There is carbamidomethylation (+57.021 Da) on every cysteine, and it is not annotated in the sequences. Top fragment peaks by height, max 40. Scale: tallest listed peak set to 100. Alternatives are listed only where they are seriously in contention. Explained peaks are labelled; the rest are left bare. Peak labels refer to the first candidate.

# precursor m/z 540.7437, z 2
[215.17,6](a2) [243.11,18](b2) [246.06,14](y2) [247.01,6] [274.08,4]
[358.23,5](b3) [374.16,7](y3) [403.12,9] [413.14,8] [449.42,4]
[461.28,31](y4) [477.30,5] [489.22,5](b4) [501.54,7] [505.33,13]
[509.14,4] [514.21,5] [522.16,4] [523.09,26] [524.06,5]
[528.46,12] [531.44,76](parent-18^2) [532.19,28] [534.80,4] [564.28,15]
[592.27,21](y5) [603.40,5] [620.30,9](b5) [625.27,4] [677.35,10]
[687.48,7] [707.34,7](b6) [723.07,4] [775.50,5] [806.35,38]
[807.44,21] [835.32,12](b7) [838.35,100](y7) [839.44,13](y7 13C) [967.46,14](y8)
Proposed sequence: IEDMMSQAR (confidence 99%)
Modified residues: none
Molecular formula: C42H73N13O16S2
Precursor mass error: -1.0 ppm
Intensity explained: 57%
Cleavages seen: 7 of 8
Organism: Mus musculus
Neutral mass: 1079.473 Da
Order not shown by the fragments: A8-R9

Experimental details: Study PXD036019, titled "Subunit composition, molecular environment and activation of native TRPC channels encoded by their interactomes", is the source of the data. The study covers Mus musculus and Rattus norvegicus. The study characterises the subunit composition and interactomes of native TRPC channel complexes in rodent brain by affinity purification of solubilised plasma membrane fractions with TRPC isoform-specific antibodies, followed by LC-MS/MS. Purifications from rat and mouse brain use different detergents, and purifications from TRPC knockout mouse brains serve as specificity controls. Conditions of this sample: material: brain plasma membrane-enriched fraction; genotype: wild type; extract: solubilised in ComplexioLyte CL-47. Enzyme: trypsin. Fragments were measured at unit resolution, so match them within 0.5 m/z.